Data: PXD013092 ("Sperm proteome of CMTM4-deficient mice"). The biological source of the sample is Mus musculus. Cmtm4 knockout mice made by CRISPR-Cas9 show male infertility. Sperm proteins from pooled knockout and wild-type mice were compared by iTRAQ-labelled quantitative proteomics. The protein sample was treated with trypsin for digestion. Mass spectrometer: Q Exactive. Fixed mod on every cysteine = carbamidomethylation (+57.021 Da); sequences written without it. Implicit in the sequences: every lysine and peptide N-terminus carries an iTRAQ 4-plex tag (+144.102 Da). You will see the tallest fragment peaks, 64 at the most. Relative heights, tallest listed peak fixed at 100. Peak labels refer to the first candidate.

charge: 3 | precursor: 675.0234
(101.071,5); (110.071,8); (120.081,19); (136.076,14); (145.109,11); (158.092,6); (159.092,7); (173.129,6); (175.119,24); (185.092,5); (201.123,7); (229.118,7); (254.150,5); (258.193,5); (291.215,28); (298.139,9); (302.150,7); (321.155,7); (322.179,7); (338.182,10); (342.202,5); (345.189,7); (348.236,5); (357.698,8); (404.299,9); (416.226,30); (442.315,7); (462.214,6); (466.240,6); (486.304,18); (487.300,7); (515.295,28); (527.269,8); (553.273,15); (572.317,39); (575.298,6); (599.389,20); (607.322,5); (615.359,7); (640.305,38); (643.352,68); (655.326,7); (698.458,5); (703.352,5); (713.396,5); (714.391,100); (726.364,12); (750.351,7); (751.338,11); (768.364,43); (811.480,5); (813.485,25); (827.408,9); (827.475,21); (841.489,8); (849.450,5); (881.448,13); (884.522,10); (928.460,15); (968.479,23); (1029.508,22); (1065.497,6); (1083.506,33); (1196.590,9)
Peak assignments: 175.119: y_1, 338.182: y_2, 466.240: y_3, 553.273: y_4, 640.305: y_5, 768.364: y_6, 881.448: y_7, 968.479: y_8, 1083.506: y_9, 1196.590: y_10, 345.189: b_2, 416.226: b_3, 515.295: b_4, 572.317: b_5, 643.352: b_6, 714.391: b_7, 827.475: b_8, 158.092: y_1-NH3, 321.155: y_2-NH3, 750.351: y_6-H2O, 751.338: y_6-NH3, 1065.497: y_9-H2O, 487.300: a_4, 615.359: a_6, 173.129: internal-SL-CO, 201.123: internal-SL, 229.118: internal-LD, 342.202: internal-LLD, 101.071: Q immonium, 136.076: Y immonium, 145.109: intact tag
Likeliest peptide: AEAVGAALLDSLQSSQYR (prob. 99%)
Precursor error: -1.0 ppm
Backbone bonds with an ion: 16 of 17
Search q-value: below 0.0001
Protein: Sphingomyelin phosphodiesterase 5 (Smpd5, D6MZJ6)
Location: 161-178
Neutral mass: 2022.048 Da